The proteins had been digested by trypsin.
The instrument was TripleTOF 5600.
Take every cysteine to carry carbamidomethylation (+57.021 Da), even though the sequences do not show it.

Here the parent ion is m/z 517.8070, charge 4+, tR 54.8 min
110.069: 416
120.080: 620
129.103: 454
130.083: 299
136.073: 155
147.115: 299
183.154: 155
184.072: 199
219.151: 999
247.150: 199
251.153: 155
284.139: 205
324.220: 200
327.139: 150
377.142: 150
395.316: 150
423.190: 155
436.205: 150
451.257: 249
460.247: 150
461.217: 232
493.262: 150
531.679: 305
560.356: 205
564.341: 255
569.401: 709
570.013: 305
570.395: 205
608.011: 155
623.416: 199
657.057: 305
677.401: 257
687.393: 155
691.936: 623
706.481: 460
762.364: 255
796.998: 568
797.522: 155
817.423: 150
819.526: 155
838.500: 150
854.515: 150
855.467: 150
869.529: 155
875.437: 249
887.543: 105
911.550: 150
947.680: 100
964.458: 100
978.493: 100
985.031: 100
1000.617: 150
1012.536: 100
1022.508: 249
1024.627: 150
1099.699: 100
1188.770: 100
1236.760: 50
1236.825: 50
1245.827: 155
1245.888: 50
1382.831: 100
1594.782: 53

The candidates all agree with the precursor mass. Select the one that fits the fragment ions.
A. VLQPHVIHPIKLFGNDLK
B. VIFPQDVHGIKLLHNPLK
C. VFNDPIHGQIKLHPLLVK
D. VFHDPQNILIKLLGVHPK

C fits best. Number of matched b and y ions: 2 for A, 2 for B, 13 for C and 3 for D.

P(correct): 99%
Interpreted peaks:
219.151  a2
569.401  y5
691.936  y12++
120.080  immonium F
796.998  y14++
129.103  y1-H2O
110.069  immonium H
531.679  y14+++
570.013  y15+++
657.057  y17+++
147.115  y1
623.416  y11++
251.153  internal IH
1245.827  y11
854.515  y15++
855.467  b15++
911.550  y16++
1188.770  y10